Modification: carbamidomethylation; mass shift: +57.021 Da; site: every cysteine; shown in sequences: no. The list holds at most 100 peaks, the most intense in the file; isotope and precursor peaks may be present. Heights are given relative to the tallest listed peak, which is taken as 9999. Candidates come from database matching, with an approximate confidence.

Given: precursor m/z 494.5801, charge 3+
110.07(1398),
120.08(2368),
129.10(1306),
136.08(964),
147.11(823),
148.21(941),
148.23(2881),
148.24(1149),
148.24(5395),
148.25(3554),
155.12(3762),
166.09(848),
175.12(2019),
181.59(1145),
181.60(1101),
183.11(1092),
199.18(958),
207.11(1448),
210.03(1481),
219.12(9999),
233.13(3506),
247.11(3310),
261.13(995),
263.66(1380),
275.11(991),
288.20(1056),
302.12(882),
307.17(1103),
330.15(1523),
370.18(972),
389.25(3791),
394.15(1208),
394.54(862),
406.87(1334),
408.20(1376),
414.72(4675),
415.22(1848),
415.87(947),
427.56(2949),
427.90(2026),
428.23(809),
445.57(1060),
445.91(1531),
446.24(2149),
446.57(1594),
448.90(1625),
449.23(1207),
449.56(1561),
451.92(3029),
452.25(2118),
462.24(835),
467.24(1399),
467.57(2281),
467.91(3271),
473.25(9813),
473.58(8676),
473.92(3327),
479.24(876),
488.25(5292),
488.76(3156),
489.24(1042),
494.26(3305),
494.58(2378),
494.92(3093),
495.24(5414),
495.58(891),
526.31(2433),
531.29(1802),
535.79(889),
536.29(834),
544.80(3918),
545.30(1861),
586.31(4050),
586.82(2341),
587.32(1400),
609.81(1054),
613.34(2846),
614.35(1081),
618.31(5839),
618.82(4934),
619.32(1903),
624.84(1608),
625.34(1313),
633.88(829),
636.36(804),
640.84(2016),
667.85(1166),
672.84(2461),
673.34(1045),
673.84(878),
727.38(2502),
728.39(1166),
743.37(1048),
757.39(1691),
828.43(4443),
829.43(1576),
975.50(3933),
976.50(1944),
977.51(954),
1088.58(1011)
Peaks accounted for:
110.07 imm. H
120.08 imm. F
175.12 y1
183.11 b2-CH4SO
219.12 a2
247.11 b2
263.66 y4^2
288.20 y2
307.17 y5^2
330.15 b3-CH4SO
389.25 y3
394.15 b3
408.20 internal M[+15.9949]LF
414.72 y7^2
415.22 y7^2 13C
445.57 y11^3
445.91 y11^3 13C
446.24 y11^3 13C2
446.57 y11^3 13C3
473.25 precursor-CH4SO^3
473.58 precursor-CH4SO^3 13C
473.92 precursor-CH4SO^3 13C2
488.25 y8^2
488.76 y8^2 13C
494.58 precursor^3
494.92 precursor^3 13C
526.31 y4
535.79 y9-H2O^2
536.29 y9-NH3^2
544.80 y9^2
545.30 y9^2 13C
586.31 y10-CH4SO^2
586.82 y10-CH4SO^2 13C
587.32 y10-CH4SO^2 13C2
609.81 y10-NH3^2
613.34 y5
614.35 y5 13C
618.31 y10^2
618.82 y10^2 13C
619.32 y10^2 13C2
667.85 y11^2
727.38 y6
728.39 y6 13C
828.43 y7
829.43 y7 13C
975.50 y8
976.50 y8 13C
977.51 y8 13C2
1088.58 y9
Best match: M[+15.9949]VM[+15.9949]LFTNSHTIR [99%]
Backbone bonds with an ion: 11 of 11; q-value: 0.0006; Precursor neutral mass: 1480.718 Da; Stretches of unproven order: none

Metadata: Digestion enzyme: trypsin. MS/MS acquired on Orbitrap Eclipse.